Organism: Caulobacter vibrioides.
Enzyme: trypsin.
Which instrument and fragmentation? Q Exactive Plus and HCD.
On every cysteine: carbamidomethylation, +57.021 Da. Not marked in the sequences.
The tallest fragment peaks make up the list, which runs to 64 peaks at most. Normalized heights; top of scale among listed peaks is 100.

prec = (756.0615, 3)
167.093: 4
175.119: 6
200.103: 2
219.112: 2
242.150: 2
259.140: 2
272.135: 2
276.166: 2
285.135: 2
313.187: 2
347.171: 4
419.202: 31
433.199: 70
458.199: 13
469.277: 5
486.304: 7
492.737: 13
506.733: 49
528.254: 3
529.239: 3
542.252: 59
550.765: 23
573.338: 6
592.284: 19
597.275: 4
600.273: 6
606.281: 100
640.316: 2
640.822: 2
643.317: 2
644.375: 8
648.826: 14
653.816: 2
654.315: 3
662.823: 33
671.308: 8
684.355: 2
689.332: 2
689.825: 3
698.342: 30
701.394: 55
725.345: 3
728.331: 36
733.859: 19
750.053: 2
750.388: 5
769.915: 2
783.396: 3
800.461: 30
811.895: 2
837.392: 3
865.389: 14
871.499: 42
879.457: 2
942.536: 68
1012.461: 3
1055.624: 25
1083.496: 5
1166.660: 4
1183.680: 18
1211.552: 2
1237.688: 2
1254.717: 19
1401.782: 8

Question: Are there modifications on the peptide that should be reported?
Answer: No, none to report.

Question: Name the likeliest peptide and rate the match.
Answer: RDADAAAGHFAQIAAVGASPITR
Est. probability: 99%

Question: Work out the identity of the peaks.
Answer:
606.281	b(12)(2+)
433.199	b(9)(2+)
942.536	y(10)
542.252	b(11)(2+)
701.394	y(7)
506.733	b(10)(2+)
871.499	y(9)
728.331	b(8)
662.823	b(13)(2+)
698.342	b(14)(2+)
800.461	y(8)
1055.624	y(11)
1254.717	y(13)
733.859	b(15)(2+)
1183.680	y(12)
865.389	b(9)
458.199	b(4)
1401.782	y(14)
671.308	b(7)
644.375	y(6)
486.304	y(4)
175.119	y(1)
573.338	y(5)
600.273	b(6)
1083.496	b(11)
750.388	precursor-NH3(3+)
469.277	y(4)-NH3
1166.660	y(12)-NH3
347.171	FAQ internal
597.275	b(12)-H2O(2+)
689.825	b(14)-NH3(2+)
783.396	b(16)(2+)
654.315	b(13)-NH3(2+)
837.392	a(9)
725.345	b(15)-NH3(2+)
1012.461	b(10)
529.239	b(5)
219.112	FA internal
272.135	b(2)
653.816	b(13)-H2O(2+)
643.317	a(7)
1211.552	b(12)
1237.688	y(13)-NH3
200.103	AQ internal
750.053	precursor-H2O(3+)
259.140	y(2)-NH3
276.166	y(2)
242.150	QI internal
285.135	HF internal
313.187	AQI internal
689.332	b(14)-H2O(2+)

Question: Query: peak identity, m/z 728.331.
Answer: The peak at m/z 728.331 is assigned to b(8), which represents the first 8 residues (RDADAAAG), charge 1+.